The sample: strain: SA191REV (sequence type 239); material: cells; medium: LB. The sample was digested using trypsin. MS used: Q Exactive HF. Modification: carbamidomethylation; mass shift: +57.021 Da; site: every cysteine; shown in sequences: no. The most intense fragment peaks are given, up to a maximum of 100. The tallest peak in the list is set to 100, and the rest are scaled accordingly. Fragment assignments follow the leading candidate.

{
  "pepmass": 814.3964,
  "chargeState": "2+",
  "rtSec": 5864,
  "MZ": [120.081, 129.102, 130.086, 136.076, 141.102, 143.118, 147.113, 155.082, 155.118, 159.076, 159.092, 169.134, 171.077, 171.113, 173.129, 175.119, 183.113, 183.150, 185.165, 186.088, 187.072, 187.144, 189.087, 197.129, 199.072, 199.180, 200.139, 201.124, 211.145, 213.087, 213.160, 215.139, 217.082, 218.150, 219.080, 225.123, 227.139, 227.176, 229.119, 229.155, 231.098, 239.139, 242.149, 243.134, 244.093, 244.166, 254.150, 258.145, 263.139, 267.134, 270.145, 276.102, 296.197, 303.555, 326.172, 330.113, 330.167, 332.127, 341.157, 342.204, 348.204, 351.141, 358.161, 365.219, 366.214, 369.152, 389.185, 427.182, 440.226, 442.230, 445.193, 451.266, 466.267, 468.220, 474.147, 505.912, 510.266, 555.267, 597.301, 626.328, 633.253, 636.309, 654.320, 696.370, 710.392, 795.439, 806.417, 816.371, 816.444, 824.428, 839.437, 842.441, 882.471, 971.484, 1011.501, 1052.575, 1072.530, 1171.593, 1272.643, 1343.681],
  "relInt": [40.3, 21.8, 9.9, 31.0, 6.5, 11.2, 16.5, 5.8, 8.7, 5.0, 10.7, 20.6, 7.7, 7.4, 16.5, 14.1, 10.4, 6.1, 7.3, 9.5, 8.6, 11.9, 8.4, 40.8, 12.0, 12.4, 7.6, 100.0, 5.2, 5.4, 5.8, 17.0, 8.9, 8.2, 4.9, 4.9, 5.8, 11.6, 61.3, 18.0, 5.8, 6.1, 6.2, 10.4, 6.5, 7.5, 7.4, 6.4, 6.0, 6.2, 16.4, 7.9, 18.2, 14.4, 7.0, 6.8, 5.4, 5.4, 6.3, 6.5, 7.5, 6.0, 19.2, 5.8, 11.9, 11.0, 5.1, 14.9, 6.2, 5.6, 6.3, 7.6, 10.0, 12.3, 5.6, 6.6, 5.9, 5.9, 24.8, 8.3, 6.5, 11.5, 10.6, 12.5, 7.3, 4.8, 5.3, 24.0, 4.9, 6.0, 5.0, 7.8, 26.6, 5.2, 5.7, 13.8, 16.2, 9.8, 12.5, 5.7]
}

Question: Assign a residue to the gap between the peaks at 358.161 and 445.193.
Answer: A residue mass of 87.032, that of serine (S), matches the observed gap of 87.032.

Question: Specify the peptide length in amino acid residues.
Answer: A total of 16 residues.

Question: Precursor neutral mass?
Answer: 1626.778 Da, calculated as (m/z − 1.00728) × 2.

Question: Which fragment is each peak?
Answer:
229.16  y2 +PL
366.21  y3 +H
510.27  y5 +GS
597.30  y6 +S
696.37  y7 +V
795.44  y8 +V
882.47  y9 +S
1052.58  y11 +GI
229.12  b2 +DL
358.16  b3 +E
445.19  b4 +S
633.25  b6 +MG
211.15  y2-H2O
348.20  y3-H2O
427.18  b4-H2O
201.12  a2
330.17  a3
258.15  internal GIS
276.10  internal SMG
369.15  internal SGSH
389.19  internal SMGI

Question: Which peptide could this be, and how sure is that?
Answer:
#1 DLESMGISVVSGSHPL	0.90

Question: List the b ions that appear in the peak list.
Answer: b2, b3, b4 and b6.